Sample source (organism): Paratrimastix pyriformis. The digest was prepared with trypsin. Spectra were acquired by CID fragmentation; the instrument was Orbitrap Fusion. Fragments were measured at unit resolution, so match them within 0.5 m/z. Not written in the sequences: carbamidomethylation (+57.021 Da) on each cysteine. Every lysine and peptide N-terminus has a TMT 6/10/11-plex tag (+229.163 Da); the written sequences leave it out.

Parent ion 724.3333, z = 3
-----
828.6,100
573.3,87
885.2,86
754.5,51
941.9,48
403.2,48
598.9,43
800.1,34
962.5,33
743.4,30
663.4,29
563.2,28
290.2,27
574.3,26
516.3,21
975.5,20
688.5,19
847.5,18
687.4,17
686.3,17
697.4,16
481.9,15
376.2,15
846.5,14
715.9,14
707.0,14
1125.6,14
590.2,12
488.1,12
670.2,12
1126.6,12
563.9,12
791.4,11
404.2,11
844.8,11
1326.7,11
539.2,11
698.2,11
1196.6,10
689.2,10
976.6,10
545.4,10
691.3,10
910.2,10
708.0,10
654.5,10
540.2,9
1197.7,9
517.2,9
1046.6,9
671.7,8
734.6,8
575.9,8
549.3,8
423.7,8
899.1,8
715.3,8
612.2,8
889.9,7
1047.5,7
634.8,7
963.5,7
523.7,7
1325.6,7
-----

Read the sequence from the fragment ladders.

From precursor m/z 724.3333 and charge 3+, the neutral mass comes to 2169.978 Da.

y series, read from the C-terminus, starting from water plus a proton (19.018):
y2 290.2: +271.2 = a gap (could be D + R, in either order)
y3 403.2: +113.0 = L/I
y4 516.3: +113.1 = L/I
y5 573.3: +57.0 = G
y6 686.3: +113.0 = L/I
y7 846.5: +160.2 = C(+57.02)
y8 975.5: +129.0 = E
y9 1046.6: +71.1 = A
From the end of the y ladder to the whole peptide (MH+): 1124.4 = residues left unassigned

b series, read from the N-terminus, starting from a proton (1.007):
b(n) 687.4: +686.4 = residues left unassigned
b(n) 847.5: +160.1 = C(+57.02)
b(n) 962.5: +115.0 = D
b(n) 1196.6: +234.1 = a gap (could be A + Y, or F + S, or H + P, or M(+15.99) + S, in either order)
b(n) 1325.6: +129.0 = E

b 962.5 plus y 1046.6 differs from the neutral mass plus two protons by 162.9 = Y

Sequence with mass gaps: [686.4]CDYAECLGLL[271.2]. L = Leu or Ile.

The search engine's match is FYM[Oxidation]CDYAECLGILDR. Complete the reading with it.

686.4 Da is [TMT6plex]-FYM[Oxidation], whose residues add up to 686.330.
271.2 Da is DR, whose residues add up to 271.128.
Calculated mass 2169.974 Da; observed 2169.978 Da.

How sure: near certain
Interpreted peaks: b11²⁺ at 828.6 | y5 at 573.3 | b12²⁺ at 885.2 | b13²⁺ at 941.9 | y3 at 403.2 | b7²⁺ at 598.9 | b10²⁺ at 800.1 | b5 at 962.5 | b9²⁺ at 743.4 | y2 at 290.2 | y5 iso1 at 574.3 | y4 at 516.3 | y8 at 975.5 | b4 at 847.5 | b3 at 687.4 | y6 at 686.3 | b5²⁺ at 481.9 | y7 at 846.5 | y8²⁺ at 488.1 | y3 iso1 at 404.2 | b7 at 1196.6 | y8 iso1 at 976.6 | b8-H2O²⁺ or y11-NH3²⁺ at 654.5 | b7 iso1 at 1197.7 | y4 iso1 at 517.2 | y9 at 1046.6 | y7²⁺ at 423.7 | y9 iso1 at 1047.5 | b5 iso1 at 963.5 | y9²⁺ at 523.7 | b8 at 1325.6